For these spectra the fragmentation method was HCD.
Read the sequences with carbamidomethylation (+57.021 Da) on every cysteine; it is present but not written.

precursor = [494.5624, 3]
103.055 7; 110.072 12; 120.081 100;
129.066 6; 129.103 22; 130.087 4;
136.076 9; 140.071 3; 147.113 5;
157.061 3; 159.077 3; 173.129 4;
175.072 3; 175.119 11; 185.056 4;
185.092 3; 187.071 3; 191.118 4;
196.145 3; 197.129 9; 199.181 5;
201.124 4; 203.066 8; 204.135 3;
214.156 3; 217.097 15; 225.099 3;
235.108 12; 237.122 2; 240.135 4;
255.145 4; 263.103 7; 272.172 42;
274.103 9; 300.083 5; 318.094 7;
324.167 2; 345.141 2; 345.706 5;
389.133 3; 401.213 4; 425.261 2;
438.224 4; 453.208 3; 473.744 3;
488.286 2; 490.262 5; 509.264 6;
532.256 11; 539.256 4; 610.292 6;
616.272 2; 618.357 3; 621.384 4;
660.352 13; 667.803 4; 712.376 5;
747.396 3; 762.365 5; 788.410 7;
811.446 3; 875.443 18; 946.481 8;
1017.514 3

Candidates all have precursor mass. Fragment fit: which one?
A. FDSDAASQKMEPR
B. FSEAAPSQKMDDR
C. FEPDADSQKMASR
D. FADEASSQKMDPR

A

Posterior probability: 0.99
Ions assigned:
  175.12 y1+
  272.17 y2+
  401.21 y3+
  532.26 y4+
  660.35 y5+
  788.41 y6+
  875.44 y7+
  438.22 y7++
  946.48 y8+
  473.74 y8++
  1017.51 y9+
  509.26 y9++
  610.29 y11++
  667.80 y12++
  263.10 b2+
  255.15 y2-NH3+
  235.11 a2+
  159.08 int(AS)
  175.07 int(DS-CO)
  185.06 int(DS-H2O)
  187.07 int(DA)
  203.07 int(DS)
  274.10 int(SDA)
  300.08 int(DSD-H2O)
  318.09 int(DSD)
  345.14 int(SDAA)
  389.13 int(DSDA)
  120.08 immonium F